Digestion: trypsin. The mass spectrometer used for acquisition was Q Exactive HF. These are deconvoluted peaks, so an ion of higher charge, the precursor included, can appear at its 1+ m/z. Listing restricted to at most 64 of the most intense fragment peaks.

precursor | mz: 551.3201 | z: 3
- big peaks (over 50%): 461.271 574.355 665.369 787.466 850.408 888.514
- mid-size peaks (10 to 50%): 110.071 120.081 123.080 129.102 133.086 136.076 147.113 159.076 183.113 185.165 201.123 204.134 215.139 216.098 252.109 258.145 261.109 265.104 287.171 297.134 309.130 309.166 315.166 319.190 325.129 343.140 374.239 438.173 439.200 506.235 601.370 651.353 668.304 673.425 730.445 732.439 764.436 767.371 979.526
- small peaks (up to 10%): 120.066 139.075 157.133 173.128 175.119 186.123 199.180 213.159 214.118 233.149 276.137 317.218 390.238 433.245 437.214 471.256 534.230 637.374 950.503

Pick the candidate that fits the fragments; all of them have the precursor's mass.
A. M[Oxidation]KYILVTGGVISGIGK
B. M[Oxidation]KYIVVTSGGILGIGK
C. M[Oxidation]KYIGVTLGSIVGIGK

A. The matched b and y ions number 16 for A, 7 for B and 9 for C.

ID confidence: 99%
Peak annotations: y1-H2O (129.102) | imm. Y (136.076) | y1 (147.113) | internal TG (159.076) | internal VT-CO (173.128) | internal VT-H2O (183.113) | internal LV-CO (185.165) | y2-H2O (186.123) | internal VT (201.123) | y2 (204.134) | internal LV (213.159) | internal GGV (214.118) | internal TGG (216.098) | internal VTG (258.145) | b2 (276.137) | internal VTGG (315.166) | y3 (317.218) | y4 (374.239) | internal YIL (390.238) | b7++ (433.245) | b3 (439.200) | y5 (461.271) | y6 (574.355) | b5-CH4SO (601.370) | a5 (637.374) | b5 (665.369) | y7 (673.425) | y8 (730.445) | b6 (764.436) | y9 (787.466) | y10 (888.514) | b9 (979.526)